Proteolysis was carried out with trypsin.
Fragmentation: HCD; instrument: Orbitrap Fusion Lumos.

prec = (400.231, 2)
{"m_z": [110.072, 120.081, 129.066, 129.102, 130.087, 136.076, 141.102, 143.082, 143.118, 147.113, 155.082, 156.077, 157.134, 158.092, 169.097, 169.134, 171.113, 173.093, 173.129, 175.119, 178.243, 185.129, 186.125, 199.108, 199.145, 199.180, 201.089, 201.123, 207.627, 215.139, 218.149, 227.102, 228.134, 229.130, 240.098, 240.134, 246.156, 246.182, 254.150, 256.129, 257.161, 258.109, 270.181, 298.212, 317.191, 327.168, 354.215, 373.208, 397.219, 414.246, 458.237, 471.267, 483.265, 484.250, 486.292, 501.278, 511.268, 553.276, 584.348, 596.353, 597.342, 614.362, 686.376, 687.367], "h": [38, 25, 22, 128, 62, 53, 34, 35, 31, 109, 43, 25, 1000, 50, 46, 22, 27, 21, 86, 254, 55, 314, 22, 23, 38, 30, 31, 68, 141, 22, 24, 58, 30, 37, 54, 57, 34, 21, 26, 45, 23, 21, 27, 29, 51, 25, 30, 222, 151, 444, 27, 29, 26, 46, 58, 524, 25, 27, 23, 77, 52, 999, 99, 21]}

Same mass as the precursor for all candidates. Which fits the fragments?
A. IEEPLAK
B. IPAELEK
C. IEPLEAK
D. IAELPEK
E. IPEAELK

The answer is IAELPEK, option D. Per candidate, the matched b and y ions number 3 for A, 2 for B, 3 for C, 5 for D and 2 for E.

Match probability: 98%
Matched peaks: 147.113 [y1], 373.208 [y3], 486.292 [y4], 686.376 [y6], 185.129 [b2], 129.102 [y1-H2O], 130.087 [y1-NH3], 157.134 [a2]
Another precursor seems to contribute: AILSPAAR/2 at m/z 399.75, with 175.119 [y1], 246.156 [y2], 298.212 [b3], 317.191 [y3], 414.246 [y4], 501.278 [y5], 614.362 [y6]